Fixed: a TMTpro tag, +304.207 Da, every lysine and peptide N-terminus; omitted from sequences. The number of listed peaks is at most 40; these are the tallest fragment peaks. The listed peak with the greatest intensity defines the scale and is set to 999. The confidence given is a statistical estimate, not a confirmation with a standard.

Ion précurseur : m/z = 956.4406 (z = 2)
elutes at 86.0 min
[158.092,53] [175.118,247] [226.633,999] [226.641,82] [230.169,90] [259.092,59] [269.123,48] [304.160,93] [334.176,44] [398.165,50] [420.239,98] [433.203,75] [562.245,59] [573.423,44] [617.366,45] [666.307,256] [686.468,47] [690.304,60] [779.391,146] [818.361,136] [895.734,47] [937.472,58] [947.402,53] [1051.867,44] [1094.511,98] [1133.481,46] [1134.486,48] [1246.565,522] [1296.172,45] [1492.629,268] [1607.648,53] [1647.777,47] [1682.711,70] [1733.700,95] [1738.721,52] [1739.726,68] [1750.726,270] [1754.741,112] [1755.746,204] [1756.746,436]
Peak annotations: 175.118 y1 +R; 304.160 y2 +E; 433.203 y3 +E; 562.245 y4 +E; 690.304 y5 +Q; 818.361 y6 +Q; 947.402 y7 +E; 1133.481 y8 +W; 1246.565 y9 +L; 1492.629 y11 +MD; 420.239 b1 +D; 666.307 b3 +MD; 779.391 b4 +L; 1094.511 b6 +WE; 158.092 y1-NH3; 259.092 EE internal; 1134.486 y8 isotope
Best hit: DMDLWEQQEEER
Conf.: 99%
Modified residues: only the fixed ones
Precursor mass error: +1.3 ppm
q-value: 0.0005
Protein's organism: Mus musculus
Observed mass: 1910.867 Da
Stretches of unproven order: M2-D3

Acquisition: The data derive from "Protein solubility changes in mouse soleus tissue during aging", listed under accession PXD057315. The sample derives from Mus musculus. The study examines how protein solubility changes in mouse soleus muscle during aging, profiling soluble and insoluble (insolubilome) protein fractions. Samples were multiplexed with 18-plex TMT, so each run holds a mix of conditions; the runs are basic pH reverse phase fractions of one TMT mix. The protease here was trypsin. Peptides were fragmented with HCD and the spectra were recorded on Orbitrap Exploris 480.